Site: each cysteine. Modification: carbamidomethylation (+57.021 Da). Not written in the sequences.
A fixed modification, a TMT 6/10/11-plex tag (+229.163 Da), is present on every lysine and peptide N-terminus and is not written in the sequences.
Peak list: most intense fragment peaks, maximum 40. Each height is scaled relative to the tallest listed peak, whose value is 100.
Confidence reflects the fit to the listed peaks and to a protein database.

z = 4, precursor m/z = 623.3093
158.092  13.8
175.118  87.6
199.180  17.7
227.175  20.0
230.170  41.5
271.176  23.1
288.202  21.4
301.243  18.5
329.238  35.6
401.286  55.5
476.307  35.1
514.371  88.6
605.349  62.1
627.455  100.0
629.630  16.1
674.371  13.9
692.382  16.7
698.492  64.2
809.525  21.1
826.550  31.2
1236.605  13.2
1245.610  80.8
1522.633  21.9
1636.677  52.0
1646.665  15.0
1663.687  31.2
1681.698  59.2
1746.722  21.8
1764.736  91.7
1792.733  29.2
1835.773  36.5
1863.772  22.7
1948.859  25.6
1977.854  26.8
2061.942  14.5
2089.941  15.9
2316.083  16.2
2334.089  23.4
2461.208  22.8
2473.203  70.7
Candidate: unidentified
Observed mass: 2489.208 Da

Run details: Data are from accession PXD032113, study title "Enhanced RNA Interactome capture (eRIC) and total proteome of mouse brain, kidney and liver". Sample from Mus musculus. Experimental condition: strain: C57BL/6J; genotype: wild type. Proteins were cut into peptides with trypsin. Recorded on Orbitrap Fusion Lumos.